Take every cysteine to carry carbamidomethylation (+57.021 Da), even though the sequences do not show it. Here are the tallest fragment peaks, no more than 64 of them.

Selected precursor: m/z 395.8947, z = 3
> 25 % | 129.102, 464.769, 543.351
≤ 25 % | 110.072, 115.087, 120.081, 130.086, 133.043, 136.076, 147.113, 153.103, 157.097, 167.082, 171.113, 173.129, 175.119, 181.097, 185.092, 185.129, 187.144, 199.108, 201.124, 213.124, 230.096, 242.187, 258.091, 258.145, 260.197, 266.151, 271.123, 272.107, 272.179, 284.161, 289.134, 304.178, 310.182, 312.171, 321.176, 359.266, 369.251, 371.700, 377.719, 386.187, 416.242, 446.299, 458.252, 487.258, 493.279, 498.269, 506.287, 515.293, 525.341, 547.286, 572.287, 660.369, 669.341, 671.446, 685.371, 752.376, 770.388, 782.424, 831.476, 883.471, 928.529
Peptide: GVTPCKPSVIK 99%
PTMs: only the fixed ones
Chemical formula: C52H92N14O15S
Stretches of unproven order: G1-V2
Explained peaks:
147.113,y1 +K
260.197,y2 +I
359.266,y3 +V
446.299,y4 +S
543.351,y5 +P
272.179,y5 2+
671.446,y6 +K
831.476,y7 +C
416.242,y7 2+
928.529,y8 +P
464.769,y8 2+
310.182,y8 3+
515.293,y9 2+ +T
157.097,b2 +GV
258.145,b3 +T
130.086,y1-NH3
242.187,y2-H2O
525.341,y5-H2O
506.287,y9-H2O 2+
129.102,a2
167.082,internal PS-H2O
171.113,internal TP-CO
173.129,internal VT-CO
181.097,internal TP-H2O
185.092,internal PS
199.108,internal TP
201.124,internal VT
230.096,internal PC-CO
258.091,internal PC
266.151,internal PSV-H2O
284.161,internal PSV
289.134,internal CK
386.187,internal PCK
669.341,internal PCKPSV
133.043,imm C(cam)

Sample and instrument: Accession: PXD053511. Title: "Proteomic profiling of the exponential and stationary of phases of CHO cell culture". Material from Cricetulus griseus was analysed. Sample details: strain: CHO-K1GS (non-antibody producing); material: cell pellet; medium: CD FortiCHO with 4 mM L-glutamine; treatment: cycloheximide before harvest; dose: 100 µg/ml for 5 min; time: 96 h (exponential phase). Cleaved with trypsin. Instrument used: Orbitrap Eclipse. Fragmentation used: HCD.